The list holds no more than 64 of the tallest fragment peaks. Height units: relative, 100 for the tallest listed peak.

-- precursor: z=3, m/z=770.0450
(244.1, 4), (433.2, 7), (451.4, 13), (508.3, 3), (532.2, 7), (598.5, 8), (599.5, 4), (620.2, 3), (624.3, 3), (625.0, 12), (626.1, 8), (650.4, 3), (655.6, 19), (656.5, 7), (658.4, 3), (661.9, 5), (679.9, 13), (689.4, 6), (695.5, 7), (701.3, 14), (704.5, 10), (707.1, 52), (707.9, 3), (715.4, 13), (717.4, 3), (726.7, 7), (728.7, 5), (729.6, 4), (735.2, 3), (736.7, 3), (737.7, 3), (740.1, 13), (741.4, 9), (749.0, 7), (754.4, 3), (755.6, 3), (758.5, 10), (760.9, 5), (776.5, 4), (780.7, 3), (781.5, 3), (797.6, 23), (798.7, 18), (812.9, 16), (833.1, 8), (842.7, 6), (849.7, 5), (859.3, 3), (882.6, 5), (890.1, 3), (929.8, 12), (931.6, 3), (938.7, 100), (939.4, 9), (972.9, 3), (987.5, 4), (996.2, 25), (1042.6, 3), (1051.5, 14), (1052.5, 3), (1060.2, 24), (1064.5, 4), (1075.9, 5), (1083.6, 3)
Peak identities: 433.2 -> b3; 451.4 -> y1; 625.0 -> y7++; 707.1 -> y15+++; 715.4 -> b6; 740.1 -> y9++; 797.6 -> y10++; 833.1 -> y11++; 890.1 -> y12++; 929.8 -> b15++ or y13-H2O++; 938.7 -> y13++; 996.2 -> y14++; 1060.2 -> y15++
Best hit: [Acetyl]-M[Oxidation]QDPNADTEWNDILRK[TMTpro]
Assignment confidence: 99%
Mods: acetylation on the N-terminus, oxidation on M1 and a TMTpro tag on K16
Formula: C92[13C]7H155N25[15N]2O34S
Theoretical neutral mass: 2307.1126 Da
Error: +0.2 ppm
Intensity explained: 50%
Bond coverage: 9 of 15
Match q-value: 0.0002
Order not fixed by the main ion series: T8-E9, W10-R15

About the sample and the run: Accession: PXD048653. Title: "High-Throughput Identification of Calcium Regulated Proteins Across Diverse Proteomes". Species sampled: Homo sapiens. The peptides come from proteins digested with trypsin. Acquisition: CID on Orbitrap Eclipse. The fragment scans are low resolution (about ±0.5 m/z).